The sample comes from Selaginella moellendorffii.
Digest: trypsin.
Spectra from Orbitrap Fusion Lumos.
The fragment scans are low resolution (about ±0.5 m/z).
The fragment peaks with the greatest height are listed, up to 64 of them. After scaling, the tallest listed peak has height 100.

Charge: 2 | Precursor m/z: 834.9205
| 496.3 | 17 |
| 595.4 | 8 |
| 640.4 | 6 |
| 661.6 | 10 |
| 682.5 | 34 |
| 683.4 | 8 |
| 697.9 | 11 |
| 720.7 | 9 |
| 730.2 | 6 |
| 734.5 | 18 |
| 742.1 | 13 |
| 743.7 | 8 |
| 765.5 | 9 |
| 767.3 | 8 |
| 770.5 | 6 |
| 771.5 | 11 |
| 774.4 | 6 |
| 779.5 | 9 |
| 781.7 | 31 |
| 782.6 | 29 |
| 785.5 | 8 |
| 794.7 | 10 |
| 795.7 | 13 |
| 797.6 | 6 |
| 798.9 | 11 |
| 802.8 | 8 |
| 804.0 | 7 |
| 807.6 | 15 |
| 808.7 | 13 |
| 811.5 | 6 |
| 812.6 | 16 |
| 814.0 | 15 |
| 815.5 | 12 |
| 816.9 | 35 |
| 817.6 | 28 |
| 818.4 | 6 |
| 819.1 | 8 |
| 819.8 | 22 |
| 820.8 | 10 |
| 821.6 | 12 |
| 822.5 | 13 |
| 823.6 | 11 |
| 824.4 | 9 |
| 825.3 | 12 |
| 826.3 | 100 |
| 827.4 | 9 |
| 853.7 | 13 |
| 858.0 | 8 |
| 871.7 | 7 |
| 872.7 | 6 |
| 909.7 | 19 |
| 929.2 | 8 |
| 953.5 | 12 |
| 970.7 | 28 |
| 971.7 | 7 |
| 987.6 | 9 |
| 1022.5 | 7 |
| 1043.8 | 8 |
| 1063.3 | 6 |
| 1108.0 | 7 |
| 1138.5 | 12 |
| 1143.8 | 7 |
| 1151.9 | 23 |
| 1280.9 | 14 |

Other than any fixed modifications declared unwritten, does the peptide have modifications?
No modification to report.

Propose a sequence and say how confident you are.
QFIENQQVSVSYAR
P(correct): 99%

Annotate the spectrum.
496.3 y_4, 595.4 y_5, 682.5 y_6, 683.4 y_6 iso1, 743.7 b_6-NH3, 781.7 y_7, 826.3 precursor-H2O²⁺, 871.7 b_7-NH3, 909.7 y_8, 970.7 b_8-NH3, 971.7 b_8-NH3 iso1, 987.6 b_8, 1151.9 y_10, 1280.9 y_11

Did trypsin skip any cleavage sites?
None were missed.

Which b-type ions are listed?
b8.

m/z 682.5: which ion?
That peak, m/z 682.5, is y_6: the last 6 residues (SVSYAR), charge 1+.